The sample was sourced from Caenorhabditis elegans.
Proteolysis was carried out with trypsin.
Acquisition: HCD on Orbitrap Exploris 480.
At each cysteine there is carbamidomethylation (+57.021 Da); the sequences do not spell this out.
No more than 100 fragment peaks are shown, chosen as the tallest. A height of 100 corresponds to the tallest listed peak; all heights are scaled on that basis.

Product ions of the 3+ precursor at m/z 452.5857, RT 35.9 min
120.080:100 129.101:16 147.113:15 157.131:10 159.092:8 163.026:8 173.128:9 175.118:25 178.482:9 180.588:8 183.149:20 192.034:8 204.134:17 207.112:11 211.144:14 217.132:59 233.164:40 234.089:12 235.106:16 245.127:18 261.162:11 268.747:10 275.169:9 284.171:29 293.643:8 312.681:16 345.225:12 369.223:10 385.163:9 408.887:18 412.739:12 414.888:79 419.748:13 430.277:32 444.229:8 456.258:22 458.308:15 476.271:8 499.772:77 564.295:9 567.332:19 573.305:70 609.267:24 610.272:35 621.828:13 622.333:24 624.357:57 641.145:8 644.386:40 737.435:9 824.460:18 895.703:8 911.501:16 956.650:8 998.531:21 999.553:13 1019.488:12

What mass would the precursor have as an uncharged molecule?
Taking the proton mass 1.00728 off the m/z and then multiplying by 3 gives 1354.735 Da.

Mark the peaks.
m/z 175.118: y1
m/z 430.277: y4
m/z 567.332: y5
m/z 284.171: y5^2
m/z 624.357: y6
m/z 312.681: y6^2
m/z 737.435: y7
m/z 369.223: y7^2
m/z 824.460: y8
m/z 412.739: y8^2
m/z 911.501: y9
m/z 456.258: y9^2
m/z 998.531: y10
m/z 499.772: y10^2
m/z 573.305: y11^2
m/z 621.828: y12^2
m/z 414.888: y12^3
m/z 211.144: b2
m/z 564.295: y11-18^2
m/z 183.149: a2
m/z 207.112: int(FS-28)
m/z 217.132: int(PF-28)
m/z 235.106: int(FS)
m/z 245.127: int(PF)
m/z 120.080: F immonium

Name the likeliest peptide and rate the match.
LPFSSSIGHGVVR - confident, 99%